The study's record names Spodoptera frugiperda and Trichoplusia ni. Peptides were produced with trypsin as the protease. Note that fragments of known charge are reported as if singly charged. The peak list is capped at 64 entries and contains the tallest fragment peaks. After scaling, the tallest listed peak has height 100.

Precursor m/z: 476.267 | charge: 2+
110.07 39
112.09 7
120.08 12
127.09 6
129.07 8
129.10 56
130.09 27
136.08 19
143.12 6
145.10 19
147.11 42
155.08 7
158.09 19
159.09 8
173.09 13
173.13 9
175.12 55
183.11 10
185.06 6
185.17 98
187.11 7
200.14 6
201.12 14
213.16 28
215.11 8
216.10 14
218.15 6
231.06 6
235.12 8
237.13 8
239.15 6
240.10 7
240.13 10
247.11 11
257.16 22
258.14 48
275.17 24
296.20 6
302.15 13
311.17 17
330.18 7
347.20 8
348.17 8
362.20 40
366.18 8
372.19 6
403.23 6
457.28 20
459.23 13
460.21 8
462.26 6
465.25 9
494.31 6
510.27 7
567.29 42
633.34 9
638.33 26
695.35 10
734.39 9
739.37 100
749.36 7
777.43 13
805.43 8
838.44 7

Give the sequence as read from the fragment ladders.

For the precursor at m/z 476.267 in charge state 2+, the neutral mass is 950.519 Da.

Start at 19.018 (water plus a proton) and follow the y series from the C-terminus:
y1 175.12: +156.10 = R
y3 347.20: +172.08 = maybe A + T; order not shown
y4 510.27: +163.07 = Y
y5 567.29: +57.02 = G
y6 638.33: +71.04 = A
y7 739.37: +101.04 = T
y8 838.44: +99.07 = V
Remainder from the last y ion to MH+: 113.09 = L/I

Partial sequence: LVTAGY[172.08]R. Each L may be isoleucine.

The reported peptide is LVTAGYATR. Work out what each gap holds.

172.08 Da is AT, whose residues add up to 172.085.
Peptide mass: 950.519 Da (calculated).

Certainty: confident, 99%
Labelled peaks:
* 112.09 = R-NH3 immonium
* 136.08 = Y immonium
* 158.09 = y1-NH3
* 175.12 = y1
* 185.17 = a2
* 213.16 = b2
* 296.20 = b3-H2O
* 330.18 = y3-NH3
* 347.20 = y3
* 510.27 = y4
* 567.29 = y5
* 638.33 = y6
* 739.37 = y7
* 838.44 = y8